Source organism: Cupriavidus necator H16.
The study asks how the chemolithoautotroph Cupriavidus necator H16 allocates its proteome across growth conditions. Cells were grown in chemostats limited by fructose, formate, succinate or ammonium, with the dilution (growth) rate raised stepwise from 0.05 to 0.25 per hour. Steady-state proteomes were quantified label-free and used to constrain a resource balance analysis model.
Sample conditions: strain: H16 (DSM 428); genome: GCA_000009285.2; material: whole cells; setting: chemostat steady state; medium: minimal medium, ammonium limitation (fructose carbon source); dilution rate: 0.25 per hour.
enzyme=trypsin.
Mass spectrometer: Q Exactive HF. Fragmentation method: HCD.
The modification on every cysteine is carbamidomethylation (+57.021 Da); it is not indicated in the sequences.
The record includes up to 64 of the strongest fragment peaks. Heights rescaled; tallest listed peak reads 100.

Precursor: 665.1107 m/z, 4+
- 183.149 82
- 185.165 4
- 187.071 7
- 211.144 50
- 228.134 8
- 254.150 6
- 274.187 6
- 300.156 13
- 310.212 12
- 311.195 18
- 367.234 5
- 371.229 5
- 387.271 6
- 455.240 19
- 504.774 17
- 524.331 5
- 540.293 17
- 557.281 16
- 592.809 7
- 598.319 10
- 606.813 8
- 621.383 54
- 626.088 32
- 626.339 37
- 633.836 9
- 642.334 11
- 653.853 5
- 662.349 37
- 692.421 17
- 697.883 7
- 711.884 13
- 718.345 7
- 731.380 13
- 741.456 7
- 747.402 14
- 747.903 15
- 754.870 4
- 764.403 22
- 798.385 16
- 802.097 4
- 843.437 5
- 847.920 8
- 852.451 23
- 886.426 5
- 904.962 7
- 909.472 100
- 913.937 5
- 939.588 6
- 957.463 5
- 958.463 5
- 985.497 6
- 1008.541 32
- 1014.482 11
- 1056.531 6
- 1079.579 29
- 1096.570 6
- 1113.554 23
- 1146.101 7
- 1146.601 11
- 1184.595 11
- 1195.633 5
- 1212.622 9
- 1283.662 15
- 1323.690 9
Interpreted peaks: 183.149 is int. PI-CO | 211.144 is int. PI | 228.134 is int. AGV | 254.150 is b3 | 274.187 is y2 | 310.212 is int. VPI | 311.195 is y5 2+ | 367.234 is b4 | 387.271 is y3 | 455.240 is y8 2+ | 504.774 is y9 2+ | 524.331 is y4 | 540.293 is y10 2+ | 621.383 is y5 | 626.088 is y24 4+ | 626.339 is y24 4+ isotope | 653.853 is y13 2+ | 692.421 is y6 | 711.884 is b14 2+ | 731.380 is y21 3+ | 764.403 is y22 3+ | 802.097 is y23 3+ | 852.451 is y7 | 909.472 is y8 | 1008.541 is y9 | 1079.579 is y10 | 1096.570 is y21 2+ | 1146.101 is y22 2+ | 1146.601 is y22 2+ isotope
Potential peptides:
* GVPIVGDSLRDLEAGVAVGCAPHLVR | 0.99
Explained intensity: 66% | Cleavages seen: 15 of 25 | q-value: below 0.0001 | Taxon: Cupriavidus necator | Observed mass: 2656.414 Da